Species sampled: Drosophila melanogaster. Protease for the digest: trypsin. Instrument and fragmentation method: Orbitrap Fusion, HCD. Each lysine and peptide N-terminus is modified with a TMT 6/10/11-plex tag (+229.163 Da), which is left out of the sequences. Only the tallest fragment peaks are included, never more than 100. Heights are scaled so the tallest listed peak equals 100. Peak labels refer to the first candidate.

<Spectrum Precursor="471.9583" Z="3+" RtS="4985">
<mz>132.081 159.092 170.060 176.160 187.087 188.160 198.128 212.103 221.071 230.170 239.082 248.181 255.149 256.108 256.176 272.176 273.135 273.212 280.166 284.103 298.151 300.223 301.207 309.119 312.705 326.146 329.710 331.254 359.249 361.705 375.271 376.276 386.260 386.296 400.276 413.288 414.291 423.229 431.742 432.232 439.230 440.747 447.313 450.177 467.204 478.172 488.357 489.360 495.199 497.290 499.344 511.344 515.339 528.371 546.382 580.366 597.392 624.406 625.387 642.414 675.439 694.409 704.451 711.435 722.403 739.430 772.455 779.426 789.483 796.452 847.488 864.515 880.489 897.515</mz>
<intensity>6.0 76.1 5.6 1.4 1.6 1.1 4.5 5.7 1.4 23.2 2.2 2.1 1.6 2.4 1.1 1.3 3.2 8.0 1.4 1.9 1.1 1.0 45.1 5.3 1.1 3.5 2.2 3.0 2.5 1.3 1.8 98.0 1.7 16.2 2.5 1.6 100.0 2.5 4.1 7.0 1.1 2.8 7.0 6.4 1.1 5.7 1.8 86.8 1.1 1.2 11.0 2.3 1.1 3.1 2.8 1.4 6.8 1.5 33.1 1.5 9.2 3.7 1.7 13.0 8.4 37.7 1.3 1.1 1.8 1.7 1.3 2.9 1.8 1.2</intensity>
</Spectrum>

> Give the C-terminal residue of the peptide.
That is lysine (K).

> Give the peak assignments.
159.092 = W immonium, 212.103 = internal PN, 230.170 = tag ion, 273.212 = a1, 301.207 = b1, 326.146 = internal PNN, 329.710 = y3-NH3 2+, 359.249 = y1-NH3, 376.276 = y1, 386.296 = a2, 414.291 = b2, 439.230 = internal LPNN, 489.360 = y2, 511.344 = b3, 597.392 = a4, 625.387 = b4, 675.439 = y3, 711.435 = a5, 722.403 = b5-NH3, 739.430 = b5, 772.455 = y4-NH3, 789.483 = y4

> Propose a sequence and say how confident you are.
  ALPNNWLK - 99%

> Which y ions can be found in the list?
y1, y2, y3 and y4.